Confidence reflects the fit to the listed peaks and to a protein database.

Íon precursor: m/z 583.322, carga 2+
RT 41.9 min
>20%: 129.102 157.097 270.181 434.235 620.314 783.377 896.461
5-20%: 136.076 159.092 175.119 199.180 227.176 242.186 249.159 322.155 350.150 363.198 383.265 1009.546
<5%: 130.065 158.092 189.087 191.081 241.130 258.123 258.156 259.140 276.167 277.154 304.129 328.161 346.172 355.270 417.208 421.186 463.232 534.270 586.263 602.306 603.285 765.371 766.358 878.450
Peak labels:
y1: 175.12
y2: 276.17
y3: 363.20
y4: 434.24
y5: 620.31
y6: 783.38
y7: 896.46
y8: 1009.55
b1: 157.10
b2: 270.18
b3: 383.27
y1-NH3: 158.09
y2-H2O: 258.16
y2-NH3: 259.14
y3-NH3: 346.17
y4-NH3: 417.21
y5-H2O: 602.31
y5-NH3: 603.29
y6-H2O: 765.37
y6-NH3: 766.36
y7-H2O: 878.45
a1: 129.10
a2: 242.19
a3: 355.27
internal ST: 189.09
internal LI-CO: 199.18
internal LI: 227.18
internal IY-CO: 249.16
internal WA: 258.12
internal IY: 277.15
internal YW-CO: 322.16
internal YW: 350.15
internal YWA: 421.19
internal IYW: 463.23
internal IYWA: 534.27
Imm-Y: 136.08
Imm-W: 159.09
Shortlist: {"[Carbamyl]-LLIYWASTR": "90%"}
Modified residues: carbamylation on the N-terminus; Calculated mass: 1164.6291 Da; Share of listed intensity explained: 98%; Bond coverage: 8 of 8

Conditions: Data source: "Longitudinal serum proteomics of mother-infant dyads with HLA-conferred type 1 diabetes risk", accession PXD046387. The sample derives from Homo sapiens. Sample details: material: serum; clinical group: HLA-conferred type 1 diabetes risk. Enzymatic digestion was performed using trypsin. Instrument = Q Exactive HF; fragmentation = HCD.